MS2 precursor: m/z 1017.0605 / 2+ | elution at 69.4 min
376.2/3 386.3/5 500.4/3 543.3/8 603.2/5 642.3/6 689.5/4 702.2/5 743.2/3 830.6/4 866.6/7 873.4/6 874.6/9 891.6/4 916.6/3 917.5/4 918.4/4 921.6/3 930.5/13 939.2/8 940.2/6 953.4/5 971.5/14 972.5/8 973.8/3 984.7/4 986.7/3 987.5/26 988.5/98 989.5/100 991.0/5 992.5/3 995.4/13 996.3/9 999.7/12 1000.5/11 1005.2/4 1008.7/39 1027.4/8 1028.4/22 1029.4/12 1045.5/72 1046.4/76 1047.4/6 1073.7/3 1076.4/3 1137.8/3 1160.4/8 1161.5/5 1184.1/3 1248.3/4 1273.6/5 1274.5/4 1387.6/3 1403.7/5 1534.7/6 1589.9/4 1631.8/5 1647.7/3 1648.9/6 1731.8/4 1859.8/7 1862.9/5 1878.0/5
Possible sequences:
* (tmt)-RNFILDQTNVSAAAQR (confidence 99%)
Modified residues: a TMT 6/10/11-plex tag on the N-terminus | Matched intensity: 39% | Bonds covered: 8 of 15 | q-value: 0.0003 | Source protein: Heterogeneous nuclear ribonucleoprotein U (HNRNPU, Q00839) | Species: Homo sapiens | Order taken from the database: F3-I4, T8-N9, S11-R16
Peaks accounted for: {"b1": 386.3, "b2": 500.4, "y6": 603.2, "y7": 702.2, "b4-NH3": 743.2, "b5": 873.4, "y9": 917.5, "b6-NH3": 971.5, "b6-NH3 13C": 972.5, "b6": 988.5, "y10-H2O": 1027.4, "y10-NH3": 1028.4, "y10-NH3 13C": 1029.4, "y10": 1045.5, "y11": 1160.4, "y11 13C": 1161.5, "y12": 1273.6, "y12 13C": 1274.5, "a13": 1631.8, "y15": 1647.7}

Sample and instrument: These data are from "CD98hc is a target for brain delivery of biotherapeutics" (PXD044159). The sample was sourced from Homo sapiens. Brain capillaries lysed in DDM buffer, sonicated, reduced/alkylated, TCA-precipitated, LysC/trypsin digested, TMT 10-plex labelled, pooled, high-pH reversed-phase fractionated into 8 fractions; LC-MS2/MS3 on Orbitrap Fusion. Proteolytic enzyme: trypsin. Mass spectrometer Orbitrap Fusion, fragmentation CID. Fragment tolerance: 0.5 m/z.